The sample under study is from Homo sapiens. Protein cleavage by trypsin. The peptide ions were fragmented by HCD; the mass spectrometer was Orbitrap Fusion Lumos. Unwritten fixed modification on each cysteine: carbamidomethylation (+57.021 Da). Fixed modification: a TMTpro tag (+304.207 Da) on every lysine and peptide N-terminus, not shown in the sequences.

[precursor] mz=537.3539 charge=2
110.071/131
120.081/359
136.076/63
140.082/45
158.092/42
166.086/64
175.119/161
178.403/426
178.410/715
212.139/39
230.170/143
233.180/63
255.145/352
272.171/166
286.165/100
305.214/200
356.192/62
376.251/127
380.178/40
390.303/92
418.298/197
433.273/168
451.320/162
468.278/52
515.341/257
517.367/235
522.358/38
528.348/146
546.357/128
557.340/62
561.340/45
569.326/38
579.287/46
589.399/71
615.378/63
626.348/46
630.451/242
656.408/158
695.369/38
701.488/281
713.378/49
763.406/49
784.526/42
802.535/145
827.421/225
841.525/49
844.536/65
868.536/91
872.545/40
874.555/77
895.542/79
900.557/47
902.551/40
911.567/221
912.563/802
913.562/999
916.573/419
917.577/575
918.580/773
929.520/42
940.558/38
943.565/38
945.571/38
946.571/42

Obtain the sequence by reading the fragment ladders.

The neutral mass of the precursor (m/z 537.3539, 2+) is 1072.693 Da.

y ladder from the C-terminus, baseline water + proton = 19.018:
y1 175.119: +156.101 = R
y2 272.171: +97.052 = P
y ion 557.340: +285.169 = an unassigned stretch
y ion 656.408: +99.068 = V
Mass difference, last y ion to MH+: 417.29 = L/I with the terminal +304.21

Beginning at a proton (1.007), read the b ions from the N-terminus:
b1 418.298: +417.291 = L/I with the terminal +304.21
b2 517.367: +99.069 = V
b3 630.451: +113.084 = L/I
b4 701.488: +71.037 = A
b5 802.535: +101.047 = T
End of the b ladder to MH+ - H2O: 253.15 = a gap, perhaps P + R

The peptide comes out as IVLATPR, calculated mass 1072.693 Da. The mass differences alone cannot distinguish L from I.

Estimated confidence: very high
Fragment ions:
158.092: y1-NH3
175.119: y1
255.145: y2-NH3
272.171: y2
305.214: whole tag
356.192: y3-NH3
390.303: a1
418.298: b1
517.367: b2
528.348: parent-H2O^2
557.340: y5
630.451: b3
656.408: y6
701.488: b4
784.526: b5-H2O
802.535: b5